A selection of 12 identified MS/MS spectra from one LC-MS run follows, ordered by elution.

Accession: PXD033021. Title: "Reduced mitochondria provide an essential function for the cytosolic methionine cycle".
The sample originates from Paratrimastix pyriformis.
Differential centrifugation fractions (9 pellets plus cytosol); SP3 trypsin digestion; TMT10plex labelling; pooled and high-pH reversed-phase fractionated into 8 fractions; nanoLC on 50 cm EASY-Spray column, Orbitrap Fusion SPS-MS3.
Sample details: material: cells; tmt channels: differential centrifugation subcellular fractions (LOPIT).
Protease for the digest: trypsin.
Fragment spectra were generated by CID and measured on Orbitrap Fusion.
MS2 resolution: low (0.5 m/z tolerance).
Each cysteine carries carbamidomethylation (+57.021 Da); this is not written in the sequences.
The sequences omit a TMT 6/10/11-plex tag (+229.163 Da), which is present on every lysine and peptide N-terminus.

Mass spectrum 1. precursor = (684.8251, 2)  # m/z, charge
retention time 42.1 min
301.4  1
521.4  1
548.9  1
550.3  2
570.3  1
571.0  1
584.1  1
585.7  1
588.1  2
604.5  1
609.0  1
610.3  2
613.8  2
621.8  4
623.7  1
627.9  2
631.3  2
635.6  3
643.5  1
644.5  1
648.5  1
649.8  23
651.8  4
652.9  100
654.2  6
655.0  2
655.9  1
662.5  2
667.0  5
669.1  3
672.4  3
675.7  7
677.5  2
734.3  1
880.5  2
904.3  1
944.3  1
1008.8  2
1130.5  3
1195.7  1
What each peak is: b3 635.6
ID: YQNPM[Oxidation]EADR - 90%
Bonds covered: 1 of 8
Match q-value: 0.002

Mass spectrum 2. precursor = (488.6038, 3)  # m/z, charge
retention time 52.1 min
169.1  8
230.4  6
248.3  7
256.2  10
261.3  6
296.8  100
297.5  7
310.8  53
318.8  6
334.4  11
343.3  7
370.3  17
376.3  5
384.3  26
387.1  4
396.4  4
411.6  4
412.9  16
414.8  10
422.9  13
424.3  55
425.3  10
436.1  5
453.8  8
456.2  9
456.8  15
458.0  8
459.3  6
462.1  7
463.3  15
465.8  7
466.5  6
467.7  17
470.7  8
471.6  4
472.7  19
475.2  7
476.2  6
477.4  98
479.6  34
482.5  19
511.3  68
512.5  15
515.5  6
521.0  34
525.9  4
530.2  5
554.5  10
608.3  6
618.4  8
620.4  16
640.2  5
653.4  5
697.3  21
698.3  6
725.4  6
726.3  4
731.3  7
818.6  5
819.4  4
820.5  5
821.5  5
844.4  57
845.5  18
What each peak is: y3 343.3 | y5 511.3 | y5(2+) 256.2 | y7 697.3 | y8 844.4 | y8(2+) 422.9 | y9(2+) 472.7 | y10(2+) 521.0 | b2 424.3 | b4 620.4 | b4(2+) 310.8 | b5(2+) 384.3 | b6(2+) 412.9 | b7(2+) 477.4 | b8(2+) 525.9 | y9-18(2+) 463.3 | b2 M+1 425.3 | y5 M+1 512.5 | y7 M+1 698.3 | y8 M+1 845.5
ID: GHPVFGEPAPAR - 99%
Bonds covered: 8 of 11
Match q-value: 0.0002

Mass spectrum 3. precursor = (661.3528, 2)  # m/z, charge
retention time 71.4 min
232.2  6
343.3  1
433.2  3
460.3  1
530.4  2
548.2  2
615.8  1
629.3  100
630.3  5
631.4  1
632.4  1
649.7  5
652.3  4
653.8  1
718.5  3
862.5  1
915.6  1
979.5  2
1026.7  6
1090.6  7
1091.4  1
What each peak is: y2 232.2 | y4 460.3 | b6 862.5 | b8 1090.6 | precursor-18(2+) 652.3 | b8 M+1 1091.4
ID: LAAM[Oxidation]TELDGR - 90%
Bonds covered: 2 of 9
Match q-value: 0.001

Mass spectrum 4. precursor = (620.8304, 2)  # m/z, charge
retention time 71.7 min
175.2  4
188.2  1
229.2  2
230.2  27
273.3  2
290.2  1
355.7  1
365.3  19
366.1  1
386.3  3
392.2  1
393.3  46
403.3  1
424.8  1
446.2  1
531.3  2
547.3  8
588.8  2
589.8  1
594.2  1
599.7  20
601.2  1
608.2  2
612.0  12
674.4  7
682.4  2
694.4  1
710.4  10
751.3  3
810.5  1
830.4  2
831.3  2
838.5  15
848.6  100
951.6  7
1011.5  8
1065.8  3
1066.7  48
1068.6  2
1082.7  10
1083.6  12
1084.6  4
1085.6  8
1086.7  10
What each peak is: y1 175.2 | y2 290.2 | y3 403.3 | y6 751.3 | y7 848.6 | b1 393.3 | b3 547.3 | b4 710.4 | b5 838.5 | b6 951.6 | b7 1066.7 | y2-17 273.3 | y3-17 386.3 | y7-17 831.3 | a1 365.3 | precursor-18(2+) 612.0
ID: YPGYQLDR - 99%
Bonds covered: 7 of 7
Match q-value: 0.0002

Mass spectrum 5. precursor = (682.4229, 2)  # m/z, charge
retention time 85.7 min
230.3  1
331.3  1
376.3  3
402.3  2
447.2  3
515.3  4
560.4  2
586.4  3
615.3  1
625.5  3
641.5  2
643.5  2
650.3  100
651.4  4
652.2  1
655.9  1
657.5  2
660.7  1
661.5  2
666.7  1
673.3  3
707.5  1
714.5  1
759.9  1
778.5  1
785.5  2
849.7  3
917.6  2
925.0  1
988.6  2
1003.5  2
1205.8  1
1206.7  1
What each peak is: y1 376.3 | y2 447.2 | y3 560.4 | y6 849.7 | b3 515.3 | b4 586.4 | b5 657.5 | precursor-18(2+) 673.3
ID: TAIAAM[Oxidation]LAK - 90%
Bonds covered: 6 of 8
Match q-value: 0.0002

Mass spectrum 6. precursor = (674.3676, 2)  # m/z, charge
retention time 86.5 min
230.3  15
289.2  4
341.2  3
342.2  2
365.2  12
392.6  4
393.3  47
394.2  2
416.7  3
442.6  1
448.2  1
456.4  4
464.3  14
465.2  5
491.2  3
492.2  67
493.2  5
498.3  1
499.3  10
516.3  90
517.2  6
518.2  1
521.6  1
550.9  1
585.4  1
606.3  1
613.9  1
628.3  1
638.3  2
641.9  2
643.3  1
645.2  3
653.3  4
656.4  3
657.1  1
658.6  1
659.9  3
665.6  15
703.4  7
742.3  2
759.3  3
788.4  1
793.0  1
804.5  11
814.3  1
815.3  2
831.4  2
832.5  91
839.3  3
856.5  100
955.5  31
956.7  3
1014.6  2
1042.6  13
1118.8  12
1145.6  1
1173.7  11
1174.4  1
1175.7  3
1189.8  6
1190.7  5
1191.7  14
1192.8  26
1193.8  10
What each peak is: y4 516.3 | y6 759.3 | y7 856.5 | y8 955.5 | b1 393.3 | b2 492.2 | b4 703.4 | b5 832.5 | b7 1042.6 | b8 1173.7 | y2-17 289.2 | y4-17 499.3 | a1 365.2 | a2 464.3 | a5 804.5 | a7 1014.6 | precursor-18(2+) 665.6 | b1 M+1 394.2 | b2 M+1 493.2 | y4 M+1 517.2 | y8 M+1 956.7
ID: YVPNEPLMR - 99%
Bonds covered: 7 of 8
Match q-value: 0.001

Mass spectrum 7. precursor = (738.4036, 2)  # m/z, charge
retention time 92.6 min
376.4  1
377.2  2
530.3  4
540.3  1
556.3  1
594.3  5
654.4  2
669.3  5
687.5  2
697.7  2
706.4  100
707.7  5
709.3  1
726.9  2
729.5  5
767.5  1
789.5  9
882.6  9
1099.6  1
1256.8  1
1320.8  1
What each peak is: y1 376.4 | y3 594.3 | b1 377.2 | b2 540.3 | b3 654.4 | b4 767.5 | b5 882.6 | precursor-18(2+) 729.5
ID: FYNIDAM[Oxidation]K - 90%
Bonds covered: 6 of 7
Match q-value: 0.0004

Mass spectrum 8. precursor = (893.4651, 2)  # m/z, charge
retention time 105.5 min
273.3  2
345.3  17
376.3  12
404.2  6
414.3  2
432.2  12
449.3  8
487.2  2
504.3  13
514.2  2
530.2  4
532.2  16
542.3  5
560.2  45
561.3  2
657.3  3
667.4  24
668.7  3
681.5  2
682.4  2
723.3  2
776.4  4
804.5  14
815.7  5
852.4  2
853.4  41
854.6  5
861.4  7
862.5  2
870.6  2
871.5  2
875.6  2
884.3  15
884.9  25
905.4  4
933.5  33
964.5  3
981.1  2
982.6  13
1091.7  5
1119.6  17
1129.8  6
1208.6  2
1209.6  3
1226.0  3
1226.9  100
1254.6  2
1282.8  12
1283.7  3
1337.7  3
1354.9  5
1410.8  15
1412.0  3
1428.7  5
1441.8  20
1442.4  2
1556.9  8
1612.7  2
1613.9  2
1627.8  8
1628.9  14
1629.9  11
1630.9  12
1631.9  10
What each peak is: y1 376.3 | y2 504.3 | y3 667.4 | y4 853.4 | y5 982.6 | y6 1129.8 | y7 1226.9 | y8 1354.9 | y9 1441.8 | b1 345.3 | b2 432.2 | b3 560.2 | b4 657.3 | b5 804.5 | b6 933.5 | b7 1119.6 | b8 1282.8 | b9 1410.8 | y5-18 964.5 | y7-18 1208.6 | y7-17 1209.6 | y8-17 1337.7 | b2-18 414.3 | b3-18 542.3 | a2 404.2 | a3 532.2 | a5 776.4 | a6 905.4 | a7 1091.7 | a8 1254.6 | precursor-18(2+) 884.3 | b3 M+1 561.3 | y4 M+1 854.6 | b8 M+1 1283.7 | b9 M+1 1412.0
ID: DSQPFEWYQK - 99%
Bonds covered: 9 of 9
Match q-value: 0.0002

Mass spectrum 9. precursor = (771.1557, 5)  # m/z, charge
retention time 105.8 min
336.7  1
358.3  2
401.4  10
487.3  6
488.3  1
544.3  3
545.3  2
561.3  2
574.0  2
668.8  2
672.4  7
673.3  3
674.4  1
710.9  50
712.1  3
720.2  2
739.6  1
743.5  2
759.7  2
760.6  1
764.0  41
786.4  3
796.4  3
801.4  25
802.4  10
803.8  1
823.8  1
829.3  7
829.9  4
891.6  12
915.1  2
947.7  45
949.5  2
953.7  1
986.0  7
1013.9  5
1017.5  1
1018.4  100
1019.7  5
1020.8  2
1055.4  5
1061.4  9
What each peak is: y17(3+) 786.4 | b3 487.3 | b4 544.3 | b5 672.4 | b6 801.4 | b6(2+) 401.4 | b3 M+1 488.3 | b5 M+1 673.3 | b6 M+1 802.4
ID: AGEGQEPDPAWEQAEELEHEEDEFYHGHK - 90%
Bonds covered: 5 of 28
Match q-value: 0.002

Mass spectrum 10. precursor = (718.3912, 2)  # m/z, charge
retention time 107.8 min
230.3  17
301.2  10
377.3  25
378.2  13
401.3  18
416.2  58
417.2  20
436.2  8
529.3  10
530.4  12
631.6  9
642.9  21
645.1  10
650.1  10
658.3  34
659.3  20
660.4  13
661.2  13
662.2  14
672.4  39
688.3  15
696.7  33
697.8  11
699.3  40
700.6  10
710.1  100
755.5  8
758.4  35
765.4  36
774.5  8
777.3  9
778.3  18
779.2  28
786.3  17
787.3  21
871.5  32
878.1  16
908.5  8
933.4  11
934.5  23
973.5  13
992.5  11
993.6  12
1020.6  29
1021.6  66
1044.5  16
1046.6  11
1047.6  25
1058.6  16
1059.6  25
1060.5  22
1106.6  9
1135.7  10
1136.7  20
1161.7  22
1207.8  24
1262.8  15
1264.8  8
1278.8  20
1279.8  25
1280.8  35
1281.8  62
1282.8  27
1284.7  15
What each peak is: y5 650.1 | y6 778.3 | y8 1020.6 | y9 1135.7 | b1 301.2 | b2 416.2 | b3 529.3 | b4 658.3 | b5 786.3 | b6 933.4 | b7 1046.6 | b2 M+1 417.2
ID: ADLEQFINTR - 99%
Bonds covered: 7 of 9
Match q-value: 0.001

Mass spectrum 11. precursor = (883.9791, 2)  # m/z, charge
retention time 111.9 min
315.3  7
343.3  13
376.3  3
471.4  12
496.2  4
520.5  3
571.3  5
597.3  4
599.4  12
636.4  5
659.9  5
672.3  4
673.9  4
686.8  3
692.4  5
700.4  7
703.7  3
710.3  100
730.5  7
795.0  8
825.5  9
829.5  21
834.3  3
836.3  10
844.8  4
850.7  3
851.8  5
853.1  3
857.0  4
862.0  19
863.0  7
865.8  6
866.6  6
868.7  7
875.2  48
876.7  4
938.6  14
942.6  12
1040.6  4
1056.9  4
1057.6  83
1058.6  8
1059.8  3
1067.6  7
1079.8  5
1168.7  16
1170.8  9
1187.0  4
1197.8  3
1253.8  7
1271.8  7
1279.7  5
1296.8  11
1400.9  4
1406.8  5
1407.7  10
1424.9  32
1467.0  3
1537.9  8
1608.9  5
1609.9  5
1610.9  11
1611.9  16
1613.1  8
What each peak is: y4 496.2 | y5 597.3 | y6 710.3 | y7 825.5 | y8 938.6 | y9 1067.6 | y10 1168.7 | y11 1296.8 | y12 1424.9 | b1 343.3 | b2 471.4 | b3 599.4 | b4 700.4 | b5 829.5 | b6 942.6 | b7 1057.6 | b8 1170.8 | b9 1271.8 | y6-18 692.4 | y11-17 1279.7 | y12-18 1406.8 | y12-17 1407.7 | b7-17 1040.6 | b9-18 1253.8 | b10-18 1400.9 | a1 315.3 | precursor-18(2+) 875.2 | b7 M+1 1058.6
ID: IQQTELDLTFSSR - 99%
Bonds covered: 9 of 12
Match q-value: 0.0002

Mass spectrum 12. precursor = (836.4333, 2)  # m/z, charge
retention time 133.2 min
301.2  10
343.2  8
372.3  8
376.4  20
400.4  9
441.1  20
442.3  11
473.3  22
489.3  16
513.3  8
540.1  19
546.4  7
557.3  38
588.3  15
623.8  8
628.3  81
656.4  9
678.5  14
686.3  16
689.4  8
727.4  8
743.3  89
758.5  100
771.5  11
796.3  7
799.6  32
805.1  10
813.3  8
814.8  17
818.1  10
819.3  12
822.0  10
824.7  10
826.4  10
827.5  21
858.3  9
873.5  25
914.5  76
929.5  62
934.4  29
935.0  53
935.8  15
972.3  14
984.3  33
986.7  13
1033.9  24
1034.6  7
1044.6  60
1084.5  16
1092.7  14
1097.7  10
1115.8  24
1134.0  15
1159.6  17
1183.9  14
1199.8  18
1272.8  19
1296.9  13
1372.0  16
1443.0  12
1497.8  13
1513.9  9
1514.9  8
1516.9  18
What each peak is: y5 743.3 | y6 858.3 | y7 1044.6 | y8 1159.6 | y9 1272.8 | y10(2+) 686.3 | b1 301.2 | b2 400.4 | b3 513.3 | b4 628.3 | b6 929.5 | b7 1092.7 | b10 1497.8 | b5-18 796.3 | precursor-18(2+) 827.5
ID: AVLDWDYYIER - 99%
Bonds covered: 8 of 10
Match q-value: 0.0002